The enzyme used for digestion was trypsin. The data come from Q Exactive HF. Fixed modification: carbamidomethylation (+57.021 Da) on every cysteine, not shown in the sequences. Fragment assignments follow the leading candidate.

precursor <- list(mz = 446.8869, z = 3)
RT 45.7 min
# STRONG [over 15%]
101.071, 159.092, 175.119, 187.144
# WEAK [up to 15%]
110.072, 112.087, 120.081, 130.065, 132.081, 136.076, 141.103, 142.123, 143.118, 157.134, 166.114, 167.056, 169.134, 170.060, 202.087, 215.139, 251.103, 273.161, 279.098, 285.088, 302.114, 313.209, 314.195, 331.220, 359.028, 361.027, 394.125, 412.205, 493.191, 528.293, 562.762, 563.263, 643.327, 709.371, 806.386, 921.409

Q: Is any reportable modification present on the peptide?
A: No, nothing to report.

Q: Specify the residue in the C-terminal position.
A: It is arginine (R).

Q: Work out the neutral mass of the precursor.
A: With 1.00728 as the proton mass, (m/z − 1.00728) × 3 = 1337.639 Da.

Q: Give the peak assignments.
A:
  112.087 immonium R-NH3
  136.076 immonium Y
  159.092 immonium W
  166.114 y2^2
  175.119 y1
  187.144 a2
  215.139 b2
  251.103 int DY-CO
  273.161 y4^2
  279.098 int DY
  302.114 int WD
  313.209 y2-H2O
  314.195 y2-NH3
  331.220 y2
  394.125 int DYD
  412.205 y6^2
  493.191 int DYDV
  528.293 y4-NH3
  562.762 y8^2
  563.263 y8^2 13C
  806.386 y6-NH3
  921.409 y7-NH3

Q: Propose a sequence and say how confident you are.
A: TLWDYDVDRR
Confidence: almost certain
Alternatives: none in contention

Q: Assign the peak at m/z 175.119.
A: The peak at m/z 175.119 comes from y1, that is, the last residue (R), charge 1+.

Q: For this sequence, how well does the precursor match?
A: Compared with the calculated m/z (446.8861), the error amounts to +1.8 ppm.

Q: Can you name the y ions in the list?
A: y1, y2, y4, y6 and y8.

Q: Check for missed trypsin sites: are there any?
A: It contains 1, located after R9.